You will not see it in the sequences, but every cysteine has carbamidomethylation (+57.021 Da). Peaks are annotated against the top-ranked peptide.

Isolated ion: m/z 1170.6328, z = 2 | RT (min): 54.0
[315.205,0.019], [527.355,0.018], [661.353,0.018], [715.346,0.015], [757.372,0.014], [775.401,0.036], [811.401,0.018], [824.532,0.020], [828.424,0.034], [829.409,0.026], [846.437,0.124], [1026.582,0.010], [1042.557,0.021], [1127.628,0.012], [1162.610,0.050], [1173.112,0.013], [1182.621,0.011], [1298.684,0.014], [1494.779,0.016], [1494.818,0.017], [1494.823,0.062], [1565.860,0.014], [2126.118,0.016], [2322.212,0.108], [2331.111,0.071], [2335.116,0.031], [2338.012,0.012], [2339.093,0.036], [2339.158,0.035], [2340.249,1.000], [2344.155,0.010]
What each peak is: 315.21 = y3 | 527.36 = y5 | 824.53 = y8 | 1026.58 = y10 | 1127.63 = y11 | 1298.68 = y13 | 1494.82 = y15 | 1565.86 = y16 | 2126.12 = y21 | 661.35 = b6 | 775.40 = b7 | 846.44 = b8 | 1042.56 = b10 | 828.42 = b8-H2O | 829.41 = b8-NH3 | 2340.25 = prec
ID: LTLDFANAPVGNTSDPTVLVAPK
Certainty: highly likely
Monoisotopic mass: 2339.2373 Da
Matched intensity: 74%
Precursor neutral mass: 2339.251 Da

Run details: Species sampled: Chryseobacterium nematophagum. Recorded for this sample: material: culture supernatant (secreted proteins); time: overnight culture; extract: TCA precipitation. Proteolytic enzyme: trypsin. Mass spectrometer used: timsTOF HT.